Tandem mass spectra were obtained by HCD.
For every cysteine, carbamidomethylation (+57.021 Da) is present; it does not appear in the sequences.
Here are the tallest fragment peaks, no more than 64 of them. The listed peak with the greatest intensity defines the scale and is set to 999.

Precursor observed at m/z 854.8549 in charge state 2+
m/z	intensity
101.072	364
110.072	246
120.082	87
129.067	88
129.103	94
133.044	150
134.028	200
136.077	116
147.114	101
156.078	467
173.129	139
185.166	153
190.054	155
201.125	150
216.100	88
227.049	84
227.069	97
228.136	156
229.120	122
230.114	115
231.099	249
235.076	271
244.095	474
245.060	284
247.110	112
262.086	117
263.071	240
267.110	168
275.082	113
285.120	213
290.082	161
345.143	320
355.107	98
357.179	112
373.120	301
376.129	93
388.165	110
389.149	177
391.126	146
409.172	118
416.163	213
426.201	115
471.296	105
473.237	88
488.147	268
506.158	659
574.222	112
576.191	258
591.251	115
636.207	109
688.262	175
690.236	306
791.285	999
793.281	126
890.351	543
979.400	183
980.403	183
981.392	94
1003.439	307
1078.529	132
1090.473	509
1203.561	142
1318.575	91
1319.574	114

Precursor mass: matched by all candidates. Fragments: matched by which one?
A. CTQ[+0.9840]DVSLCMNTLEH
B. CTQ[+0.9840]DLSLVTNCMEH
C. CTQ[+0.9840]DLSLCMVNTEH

The answer is B. A count of matched b and y ions gives 7 for A, 14 for B and 11 for C.

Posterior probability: 0.90
Interpreted peaks:
* 110.072 = H immonium
* 133.044 = a1
* 156.078 = y1
* 173.129 = int(LS-CO)
* 201.125 = int(LS)
* 216.100 = int(TN)
* 229.120 = int(DL)
* 231.099 = int(TQ[+0.9840])
* 262.086 = b2
* 267.110 = y2-H2O
* 275.082 = int(NC)
* 285.120 = y2
* 373.120 = b3-H2O
* 376.129 = int(TNC)
* 391.126 = b3
* 416.163 = y3
* 488.147 = b4-H2O
* 506.158 = b4
* 576.191 = y4
* 688.262 = b6-H2O
* 690.236 = y5
* 791.285 = y6
* 890.351 = y7
* 1003.439 = y8
* 1090.473 = y9
* 1203.561 = y10
* 1318.575 = y11
* 1319.574 = y11+i